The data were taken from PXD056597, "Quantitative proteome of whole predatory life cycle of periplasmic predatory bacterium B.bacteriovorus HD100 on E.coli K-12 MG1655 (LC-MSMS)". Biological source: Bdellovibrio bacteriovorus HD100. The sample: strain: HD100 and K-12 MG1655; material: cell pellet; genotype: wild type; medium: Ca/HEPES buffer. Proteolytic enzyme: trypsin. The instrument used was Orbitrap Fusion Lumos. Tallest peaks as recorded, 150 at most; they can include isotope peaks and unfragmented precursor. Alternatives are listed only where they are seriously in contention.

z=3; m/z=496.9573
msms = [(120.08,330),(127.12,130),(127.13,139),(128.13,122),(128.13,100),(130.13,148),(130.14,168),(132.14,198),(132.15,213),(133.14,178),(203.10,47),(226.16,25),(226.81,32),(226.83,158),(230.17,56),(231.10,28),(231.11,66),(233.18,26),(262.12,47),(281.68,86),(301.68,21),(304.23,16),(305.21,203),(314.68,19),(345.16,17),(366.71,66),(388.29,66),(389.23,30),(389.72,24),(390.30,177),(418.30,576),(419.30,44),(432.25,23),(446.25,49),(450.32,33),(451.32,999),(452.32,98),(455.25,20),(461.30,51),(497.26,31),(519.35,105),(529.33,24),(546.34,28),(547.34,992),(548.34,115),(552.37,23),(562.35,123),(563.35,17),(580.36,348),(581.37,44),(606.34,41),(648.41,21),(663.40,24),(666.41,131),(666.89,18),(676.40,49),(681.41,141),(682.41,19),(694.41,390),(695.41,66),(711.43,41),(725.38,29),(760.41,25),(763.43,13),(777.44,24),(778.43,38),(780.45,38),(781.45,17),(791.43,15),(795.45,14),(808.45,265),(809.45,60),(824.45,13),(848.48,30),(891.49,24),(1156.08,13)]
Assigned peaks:
  451.32 y1
  226.16 y1++
  580.36 y2
  681.41 y3
  795.45 y4
  418.30 b1
  547.34 b2
  694.41 b3
  808.45 b4
  562.35 y2-H2O
  281.68 y2-H2O++
  663.40 y3-H2O
  777.44 y4-H2O
  778.43 y4-NH3
  389.23 y4-H2O++
  389.72 y4-NH3++
  529.33 b2-H2O
  676.40 b3-H2O
  791.43 b4-NH3
  891.49 b5-H2O
  390.30 a1
  519.35 a2
  666.41 a3
  780.45 a4
  203.10 internal-TE-CO
  231.10 internal-TE
  262.12 internal-FN
  120.08 imm(F)
  305.21 tag ion
  127.12 reporter ion
  127.13 reporter ion
  128.13 reporter ion
  128.13 reporter ion
  130.13 reporter ion
  130.14 reporter ion
  132.14 reporter ion
  132.15 reporter ion
  133.14 reporter ion
  419.30 b1 isotope
  452.32 y1 isotope
  548.34 b2 isotope
  563.35 y2-H2O isotope
  581.37 y2 isotope
  682.41 y3 isotope
  695.41 b3 isotope
  781.45 a4 isotope
  809.45 b4 isotope
Putative IDs: {"(tmtpro)-IEFNTEK(tmtpro)": "almost certain"}
Calculated mass: 1487.8481 Da
Matched intensity: 87%
Bonds covered: 6 of 6
Observed mass: 1487.850 Da